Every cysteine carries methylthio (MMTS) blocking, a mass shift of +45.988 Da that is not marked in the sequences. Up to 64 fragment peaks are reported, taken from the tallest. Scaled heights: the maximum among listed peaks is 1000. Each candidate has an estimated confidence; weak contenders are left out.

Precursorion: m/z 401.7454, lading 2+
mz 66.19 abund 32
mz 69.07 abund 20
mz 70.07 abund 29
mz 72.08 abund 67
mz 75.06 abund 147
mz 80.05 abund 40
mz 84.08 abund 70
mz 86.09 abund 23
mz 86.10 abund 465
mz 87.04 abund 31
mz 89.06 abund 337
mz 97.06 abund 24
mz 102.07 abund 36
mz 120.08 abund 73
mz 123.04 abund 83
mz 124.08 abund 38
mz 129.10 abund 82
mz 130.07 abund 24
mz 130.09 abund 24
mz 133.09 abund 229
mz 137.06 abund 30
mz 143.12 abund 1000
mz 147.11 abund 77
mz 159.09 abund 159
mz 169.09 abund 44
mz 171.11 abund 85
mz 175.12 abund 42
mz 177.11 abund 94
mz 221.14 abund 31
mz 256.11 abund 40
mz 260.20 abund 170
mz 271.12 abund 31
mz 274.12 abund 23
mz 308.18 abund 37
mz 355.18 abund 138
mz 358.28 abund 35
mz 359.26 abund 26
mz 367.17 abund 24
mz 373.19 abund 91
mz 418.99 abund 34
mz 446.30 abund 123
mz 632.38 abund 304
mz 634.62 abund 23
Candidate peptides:
1. GIWSVLK	0.50
2. GLWSVLK	0.50
Leucine and isoleucine cannot be told apart here.
Precursor neutral mass: 801.476 Da
Assigned peaks (first sequence): y1 (147.11), y2 (260.20), y3 (359.26), y4 (446.30), y5 (632.38), b2 (171.11), y1-H2O (129.10), y1-NH3 (130.09), y5-NH3²⁺ (308.18), a2 (143.12), internal WS-H2O (256.11), internal WS (274.12), internal WSV-H2O (355.18), internal WSV (373.19), immonium V (72.08), immonium K-NH3 (84.08), immonium L/I (86.10), immonium W (159.09)

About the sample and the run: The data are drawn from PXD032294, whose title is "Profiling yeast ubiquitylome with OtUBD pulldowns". Organism(s): Saccharomyces cerevisiae. Digested with trypsin. The instrument in this experiment was Q Exactive.